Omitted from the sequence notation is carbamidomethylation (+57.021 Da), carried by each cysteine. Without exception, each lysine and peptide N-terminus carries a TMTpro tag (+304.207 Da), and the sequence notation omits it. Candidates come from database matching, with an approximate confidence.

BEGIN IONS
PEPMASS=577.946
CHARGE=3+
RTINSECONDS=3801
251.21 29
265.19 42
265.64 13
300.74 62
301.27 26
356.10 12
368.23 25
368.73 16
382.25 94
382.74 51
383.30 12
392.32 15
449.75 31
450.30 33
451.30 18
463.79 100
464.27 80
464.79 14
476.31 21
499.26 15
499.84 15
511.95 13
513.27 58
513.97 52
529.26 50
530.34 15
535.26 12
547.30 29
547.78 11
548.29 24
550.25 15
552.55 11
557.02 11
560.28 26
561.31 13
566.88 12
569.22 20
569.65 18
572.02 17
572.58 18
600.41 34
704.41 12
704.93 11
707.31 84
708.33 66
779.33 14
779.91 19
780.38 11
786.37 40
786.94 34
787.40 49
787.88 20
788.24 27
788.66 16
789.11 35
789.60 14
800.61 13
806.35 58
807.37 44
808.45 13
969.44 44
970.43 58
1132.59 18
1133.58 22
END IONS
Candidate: SHAYYVCAWDR
Confidence: high
PTMs: only the fixed ones | Share of listed intensity explained: 40% | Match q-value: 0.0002 | Protein: Myeloid-associated differentiation marker (MYADM, Q96S97) | Species: Homo sapiens | Residues the ladder does not order: W9-D10
Matched peaks: y3 (476.31), y4 (547.30), y5 (707.31), y6 (806.35), y7 (969.44), y8 (1132.59), y8²⁺ (566.88), b1 (392.32), b2 (529.26), b2²⁺ (265.19), b3 (600.41), b3²⁺ (300.74), b4²⁺ (382.25), b5²⁺ (463.79), b6²⁺ (513.27), b10²⁺ (779.33), p-H2O³⁺ (572.02), b2 iso1 (530.34)

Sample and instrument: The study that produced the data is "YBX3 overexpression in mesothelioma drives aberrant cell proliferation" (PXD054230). Species: Homo sapiens. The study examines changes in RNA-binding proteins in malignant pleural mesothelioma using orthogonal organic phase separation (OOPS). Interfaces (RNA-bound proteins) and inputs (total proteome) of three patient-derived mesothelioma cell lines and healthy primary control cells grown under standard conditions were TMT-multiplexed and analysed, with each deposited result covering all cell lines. The peptides result from digestion with trypsin. The fragmentation method was CID, and the measurements were made on Orbitrap Fusion Lumos. The fragment scans are low resolution (about ±0.5 m/z).